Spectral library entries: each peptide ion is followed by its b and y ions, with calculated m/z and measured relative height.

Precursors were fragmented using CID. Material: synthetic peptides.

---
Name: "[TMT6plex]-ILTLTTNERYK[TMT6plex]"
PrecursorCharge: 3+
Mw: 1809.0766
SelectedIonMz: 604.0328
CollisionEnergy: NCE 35
productMz: [188.64, 270.17, 343.25, 348.22, 376.28, 412.75, 456.34, 469.77, 520.29, 539.34, 557.39, 570.81, 627.36, 636.38, 670.47, 677.88, 695.44, 717.91, 734.42, 771.52, 824.48, 872.57, 986.61, 1039.57, 1115.65, 1140.62, 1253.71, 1354.75]
int: [2, 1, 18, 28, 31, 4, 13, 4, 5, 53, 19, 12, 12, 23, 17, 51, 7, 8, 100, 13, 1, 5, 5, 2, 7, 4, 1, 1]
annotation: ["y1++", "y2++", "b1", "y3++", "y1", "y4++", "b2", "y5++", "y6++", "y2", "b3", "y7++", "y8++", "b9++", "b4", "y9++", "y3", "b10++", "y10++", "b5", "y4", "b6", "b7", "y6", "b8", "y7", "y8", "y9"]

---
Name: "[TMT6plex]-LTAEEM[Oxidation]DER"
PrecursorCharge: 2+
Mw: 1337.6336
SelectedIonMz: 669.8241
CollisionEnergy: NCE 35
productMz: [304.16, 343.25, 419.19, 444.30, 498.70, 515.34, 566.22, 644.38, 695.27, 773.42, 824.31, 895.35, 920.46, 996.39, 1035.49, 1164.53]
int: [100, 7, 2, 4, 1, 3, 8, 16, 8, 18, 1, 3, 4, 9, 91, 10]
annotation: ["y2", "b1", "y3", "b2", "y8++", "b3", "y4", "b4", "y5", "b5", "y6", "y7", "b6", "y8", "b7", "b8"]

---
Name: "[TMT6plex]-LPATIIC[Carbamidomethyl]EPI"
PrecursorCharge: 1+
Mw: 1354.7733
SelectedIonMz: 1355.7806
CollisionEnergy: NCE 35
productMz: [511.34, 612.39, 725.48, 838.56, 998.59, 1013.53, 1127.63, 1224.69]
int: [3, 12, 24, 28, 22, 10, 100, 5]
annotation: ["b3", "b4", "b5", "b6", "b7", "y9", "b8", "b9"]

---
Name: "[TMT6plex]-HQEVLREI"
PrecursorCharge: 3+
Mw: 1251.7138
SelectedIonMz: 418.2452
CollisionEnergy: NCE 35
productMz: [132.10, 184.12, 248.15, 312.67, 315.20, 362.20, 367.23, 379.72, 443.75, 495.29, 496.80, 530.33, 561.32, 624.33, 629.40, 723.40, 758.44, 886.50]
int: [1, 6, 36, 100, 5, 28, 88, 6, 8, 9, 4, 64, 10, 10, 47, 2, 17, 2]
annotation: ["y1", "b1++", "b2++", "b3++", "y5++", "b4++", "b1", "y6++", "y7++", "b2", "b6++", "y4", "b7++", "b3", "y5", "b4", "y6", "y7"]

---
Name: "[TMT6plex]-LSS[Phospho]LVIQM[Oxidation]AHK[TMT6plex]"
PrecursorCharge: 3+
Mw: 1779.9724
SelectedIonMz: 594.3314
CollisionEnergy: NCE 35
productMz: [257.17, 292.69, 343.25, 366.21, 376.28, 430.29, 486.78, 513.33, 536.31, 584.37, 597.28, 676.35, 703.36, 710.37, 719.87, 731.41, 809.44, 859.47, 922.52, 972.55, 1050.58, 1268.65]
int: [33, 12, 18, 24, 86, 33, 81, 100, 18, 68, 1, 7, 30, 6, 9, 28, 86, 7, 45, 3, 14, 3]
annotation: ["y2++", "y3++", "b1", "y4++", "y1", "b2", "y6++", "y2", "y7++", "y3", "b3", "y9++", "b10++", "b4", "y10++", "y4", "b5", "y5", "b6", "y6", "b7", "b9"]

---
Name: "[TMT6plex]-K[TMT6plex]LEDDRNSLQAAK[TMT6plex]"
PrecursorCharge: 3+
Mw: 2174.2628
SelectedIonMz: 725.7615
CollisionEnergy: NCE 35
productMz: [376.28, 415.28, 447.31, 472.79, 518.35, 530.31, 558.84, 587.43, 608.36, 616.35, 646.41, 665.38, 673.86, 700.51, 708.90, 738.39, 759.49, 765.44, 794.93, 829.55, 846.52, 864.99, 900.50, 944.58, 960.57, 1059.61, 1231.70]
int: [5, 1, 4, 3, 5, 3, 30, 6, 4, 100, 3, 4, 17, 4, 6, 2, 2, 2, 4, 7, 3, 2, 5, 45, 4, 9, 1]
annotation: ["y1", "b3++", "y2", "b4++", "y3", "b5++", "y8++", "b1", "b6++", "y9++", "y4", "b7++", "y10++", "b2", "b8++", "y11++", "y5", "b9++", "y12++", "b3", "y6", "b11++", "b12++", "b4", "y7", "b5", "y9"]

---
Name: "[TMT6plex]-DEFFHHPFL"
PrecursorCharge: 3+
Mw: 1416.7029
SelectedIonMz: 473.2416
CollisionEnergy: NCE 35
productMz: [279.17, 325.67, 345.20, 376.22, 399.21, 453.22, 513.28, 521.75, 537.26, 570.28, 621.31, 643.81, 650.34, 768.38, 797.41, 905.44]
int: [5, 2, 11, 32, 4, 8, 3, 100, 8, 16, 12, 87, 7, 4, 3, 16]
annotation: ["y2", "y5++", "b1", "y3", "y6++", "b5++", "y4", "b6++", "y8++", "b7++", "b3", "b8++", "y5", "b4", "y6", "b5"]

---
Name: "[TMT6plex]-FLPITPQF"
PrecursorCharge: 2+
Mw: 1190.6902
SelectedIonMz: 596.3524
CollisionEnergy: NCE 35
productMz: [391.20, 490.32, 492.25, 587.38, 700.46, 702.38, 801.51, 815.47, 1026.62]
int: [70, 7, 8, 17, 9, 6, 100, 1, 1]
annotation: ["y3", "b2", "y4", "b3", "b4", "y6", "b5", "y7", "b7"]

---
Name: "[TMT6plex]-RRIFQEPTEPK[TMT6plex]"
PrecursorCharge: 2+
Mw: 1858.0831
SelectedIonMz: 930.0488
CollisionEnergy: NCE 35
productMz: [376.28, 386.27, 473.33, 542.37, 578.84, 602.37, 629.37, 693.89, 703.42, 737.42, 742.41, 800.47, 802.52, 1057.57, 1059.63, 1204.64, 1257.73, 1317.73, 1386.77, 1473.83, 1483.82]
int: [8, 5, 100, 3, 1, 5, 3, 44, 6, 6, 7, 68, 7, 1, 36, 5, 3, 6, 38, 7, 1]
annotation: ["y1", "b1", "y2", "b2", "b7++", "y3", "b8++", "b9++", "y4", "y10++", "b10++", "y5", "b4", "y7", "b6", "y8", "b8", "y9", "b9", "y10", "b10"]

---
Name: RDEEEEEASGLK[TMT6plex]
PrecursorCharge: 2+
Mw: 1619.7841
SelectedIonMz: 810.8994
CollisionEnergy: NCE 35
productMz: [272.14, 376.28, 401.18, 459.18, 489.36, 494.70, 530.22, 538.21, 546.38, 566.72, 610.81, 623.27, 633.41, 659.26, 675.34, 704.45, 732.85, 788.31, 833.49, 917.35, 962.54, 988.39, 1075.42, 1091.58, 1132.44, 1220.62, 1245.52, 1349.66, 1464.69]
int: [22, 53, 23, 1, 13, 2, 36, 2, 37, 3, 2, 2, 47, 48, 3, 100, 16, 66, 56, 68, 60, 19, 14, 46, 13, 29, 32, 30, 62]
annotation: ["b2", "y1", "b3", "b7++", "y2", "b8++", "b4", "b9++", "y3", "b10++", "y9++", "b11++", "y4", "b5", "y10++", "y5", "y11++", "b6", "y6", "b7", "y7", "b8", "b9", "y8", "b10", "y9", "b11", "y10", "y11"]